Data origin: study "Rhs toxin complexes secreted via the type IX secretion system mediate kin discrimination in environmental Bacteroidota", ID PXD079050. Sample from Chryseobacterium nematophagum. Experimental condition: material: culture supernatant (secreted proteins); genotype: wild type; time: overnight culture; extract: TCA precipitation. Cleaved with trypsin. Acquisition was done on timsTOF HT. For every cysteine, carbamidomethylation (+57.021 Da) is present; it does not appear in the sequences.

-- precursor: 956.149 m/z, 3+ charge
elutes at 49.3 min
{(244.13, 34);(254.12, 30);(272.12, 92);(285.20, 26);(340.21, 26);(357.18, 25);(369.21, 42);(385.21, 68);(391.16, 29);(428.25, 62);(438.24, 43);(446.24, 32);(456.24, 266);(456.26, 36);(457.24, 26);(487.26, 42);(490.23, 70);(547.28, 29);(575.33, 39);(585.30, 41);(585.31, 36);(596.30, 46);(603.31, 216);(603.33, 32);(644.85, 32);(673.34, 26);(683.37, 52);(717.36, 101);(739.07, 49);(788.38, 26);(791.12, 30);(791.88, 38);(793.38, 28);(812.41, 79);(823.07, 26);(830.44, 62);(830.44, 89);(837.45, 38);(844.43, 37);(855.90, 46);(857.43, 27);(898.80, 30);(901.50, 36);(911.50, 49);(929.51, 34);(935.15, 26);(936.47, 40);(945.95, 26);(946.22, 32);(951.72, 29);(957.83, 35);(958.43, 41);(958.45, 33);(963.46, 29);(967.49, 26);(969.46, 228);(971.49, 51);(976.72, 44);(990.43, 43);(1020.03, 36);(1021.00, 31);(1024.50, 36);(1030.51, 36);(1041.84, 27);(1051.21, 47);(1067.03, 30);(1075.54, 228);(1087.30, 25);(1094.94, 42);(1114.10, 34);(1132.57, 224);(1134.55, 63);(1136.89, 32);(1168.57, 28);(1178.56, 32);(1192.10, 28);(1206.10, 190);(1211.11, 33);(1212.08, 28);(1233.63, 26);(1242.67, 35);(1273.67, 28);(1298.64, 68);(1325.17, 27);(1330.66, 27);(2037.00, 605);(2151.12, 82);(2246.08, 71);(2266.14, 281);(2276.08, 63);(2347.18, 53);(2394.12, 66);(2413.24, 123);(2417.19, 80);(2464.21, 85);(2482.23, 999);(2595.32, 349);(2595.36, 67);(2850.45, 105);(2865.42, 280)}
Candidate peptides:
1. GDVLAFNIVNIQDSSSNKDM[Oxidation]ITNNLK, fairly high, 90%
PTMs: oxidation on M20
Chemical formula: C121H200N34O44S
Share of listed intensity explained: 55%
Organism: Chryseobacterium nematophagum
Precursor neutral mass: 2865.425 Da
Residues the ladder does not order: G1-D2, N10-I11, D13-K26
Peak identities:
| m/z | ion |
|---|---|
| 791.88 | y14^2 |
| 855.90 | y15^2 |
| 969.46 | y17^2 |
| 2037.00 | y18 |
| 1075.54 | y19^2 |
| 1132.57 | y20^2 |
| 1206.10 | y21^2 |
| 2482.23 | y22 |
| 2595.32 | y23 |
| 898.80 | y24^3 |
| 272.12 | b3 |
| 385.21 | b4 |
| 456.24 | b5 |
| 603.31 | b6 |
| 717.36 | b7 |
| 830.44 | b8 |
| 929.51 | b9 |
| 1067.03 | y19-NH3^2 |
| 2246.08 | y20-H2O |
| 2347.18 | y21-CH4SO |
| 2464.21 | y22-H2O |
| 438.24 | b5-H2O |
| 585.30 | b6-H2O |
| 911.50 | b9-H2O |
| 244.13 | a3 |
| 428.25 | a5 |
| 446.24 | int. LAFN |